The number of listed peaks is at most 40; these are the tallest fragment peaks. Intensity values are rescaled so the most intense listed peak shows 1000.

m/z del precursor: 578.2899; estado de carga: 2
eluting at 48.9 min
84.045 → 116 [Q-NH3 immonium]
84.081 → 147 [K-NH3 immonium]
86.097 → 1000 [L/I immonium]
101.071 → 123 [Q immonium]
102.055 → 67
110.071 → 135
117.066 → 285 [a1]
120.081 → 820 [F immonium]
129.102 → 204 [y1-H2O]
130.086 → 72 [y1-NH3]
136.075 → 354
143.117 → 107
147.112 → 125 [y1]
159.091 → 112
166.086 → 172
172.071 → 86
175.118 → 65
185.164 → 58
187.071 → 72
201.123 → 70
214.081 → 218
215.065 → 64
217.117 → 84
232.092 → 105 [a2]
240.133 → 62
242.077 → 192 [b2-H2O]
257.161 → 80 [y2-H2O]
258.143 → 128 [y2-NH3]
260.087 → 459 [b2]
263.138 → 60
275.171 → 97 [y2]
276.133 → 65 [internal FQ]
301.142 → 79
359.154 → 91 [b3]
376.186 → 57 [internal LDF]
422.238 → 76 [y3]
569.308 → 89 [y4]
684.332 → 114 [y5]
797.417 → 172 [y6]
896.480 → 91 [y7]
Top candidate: [Carbamidomethyl]-SDVLDFFQK
Estimated confidence: moderate
Observed mass: 1154.565 Da

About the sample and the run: Recorded for this sample: material: liver. Proteolysis: trypsin. Dissociation method: HCD.